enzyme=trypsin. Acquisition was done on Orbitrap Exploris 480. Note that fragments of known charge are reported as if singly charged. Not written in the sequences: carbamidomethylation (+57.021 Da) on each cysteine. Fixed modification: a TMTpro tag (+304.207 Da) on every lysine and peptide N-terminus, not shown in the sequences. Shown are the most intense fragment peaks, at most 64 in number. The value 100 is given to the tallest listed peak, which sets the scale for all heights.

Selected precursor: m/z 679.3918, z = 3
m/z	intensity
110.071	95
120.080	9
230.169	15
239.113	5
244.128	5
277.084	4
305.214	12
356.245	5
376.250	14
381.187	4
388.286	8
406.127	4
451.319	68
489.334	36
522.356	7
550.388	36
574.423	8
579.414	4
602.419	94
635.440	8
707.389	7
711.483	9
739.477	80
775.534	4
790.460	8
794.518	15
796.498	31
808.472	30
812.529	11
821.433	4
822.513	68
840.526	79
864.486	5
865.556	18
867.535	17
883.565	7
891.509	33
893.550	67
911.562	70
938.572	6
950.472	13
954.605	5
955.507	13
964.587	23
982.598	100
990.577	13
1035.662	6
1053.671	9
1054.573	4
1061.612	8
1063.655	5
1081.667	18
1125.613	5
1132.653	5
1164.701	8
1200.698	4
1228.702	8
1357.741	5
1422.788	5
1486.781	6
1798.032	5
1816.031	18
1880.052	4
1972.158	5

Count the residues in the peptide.
The peptide has 13 residues.

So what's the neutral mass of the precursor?
Multiplying (m/z − 1.00728) by 3 gives a neutral mass of 2035.154 Da.

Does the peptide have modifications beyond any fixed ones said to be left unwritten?
Yes; oxidation on M9.

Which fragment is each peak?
[(451.319, "y1"), (550.388, "y2"), (1054.573, "y6"), (1125.613, "y7"), (376.250, "b1"), (489.334, "b2"), (602.419, "b3"), (739.477, "b4"), (840.526, "b5"), (911.562, "b6"), (982.598, "b7"), (1357.741, "b10"), (1486.781, "b11"), (990.577, "y6-CH4SO"), (1061.612, "y7-CH4SO"), (1132.653, "y8-CH4SO"), (822.513, "b5-H2O"), (893.550, "b6-H2O"), (964.587, "b7-H2O"), (1422.788, "b11-CH4SO"), (574.423, "a3"), (711.483, "a4"), (812.529, "a5"), (883.565, "a6"), (954.605, "a7"), (239.113, "int. HT"), (244.128, "int. TAA"), (381.187, "int. HTAA"), (110.071, "Imm-H"), (305.214, "tag ion")]

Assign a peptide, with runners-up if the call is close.
ALLHTAAIM[+15.9949]DEVK
ID confidence: 0.99
Could also be: nothing close

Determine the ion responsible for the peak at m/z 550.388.
The ion y2 accounts for m/z 550.388: the last 2 residues (VK), charge 1+.

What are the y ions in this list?
y1, y2, y6 and y7.

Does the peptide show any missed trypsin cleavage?
Count: 0.